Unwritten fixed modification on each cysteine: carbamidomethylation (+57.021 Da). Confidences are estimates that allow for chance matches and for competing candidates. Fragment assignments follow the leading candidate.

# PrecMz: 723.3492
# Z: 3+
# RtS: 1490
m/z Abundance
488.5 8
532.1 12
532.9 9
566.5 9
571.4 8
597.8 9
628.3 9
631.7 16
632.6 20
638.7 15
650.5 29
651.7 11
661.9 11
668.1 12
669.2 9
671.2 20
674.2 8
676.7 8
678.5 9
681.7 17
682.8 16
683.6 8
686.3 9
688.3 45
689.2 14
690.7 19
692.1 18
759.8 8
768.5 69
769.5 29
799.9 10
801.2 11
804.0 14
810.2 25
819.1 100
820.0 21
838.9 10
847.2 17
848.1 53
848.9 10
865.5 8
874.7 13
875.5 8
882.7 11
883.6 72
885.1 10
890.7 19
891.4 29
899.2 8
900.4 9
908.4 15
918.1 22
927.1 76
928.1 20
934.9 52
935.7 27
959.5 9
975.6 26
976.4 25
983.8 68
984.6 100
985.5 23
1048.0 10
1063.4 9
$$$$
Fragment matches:
- 819.1: y16 2+
- 927.1: y18 2+
- 883.6: y17 2+
- 768.5: y15 2+
- 983.8: y19 2+
- 681.7: y13 2+
- 532.1: b5 or y10 2+
- 1063.4: y10
Sequences that fit:
1) SNNSETSSVAQSGSESK[Label:13C(6)15N(2)]VEPK[Label:13C(6)15N(2)] (good)
PTMs: a heavy SILAC label on K17 and a heavy SILAC label on K21
Chemical formula: C73[13C]12H142N22[15N]4O39
Monoisotopic mass: 2167.0211 Da

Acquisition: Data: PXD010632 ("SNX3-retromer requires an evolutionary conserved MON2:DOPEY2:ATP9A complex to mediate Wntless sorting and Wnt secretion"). The origin of the sample is Homo sapiens. Conditions of this sample: strain: RPE-1; material: cell lysate; extract: GFP nanotrap immunoprecipitation; silac channels: GFP (light), GFP-SNX3 (medium), GFP-SNX12 (heavy). Protein cleavage by trypsin. Note that the data were acquired on LTQ Orbitrap Velos with CID fragmentation. Expect fragment mass errors of up to 0.5 m/z.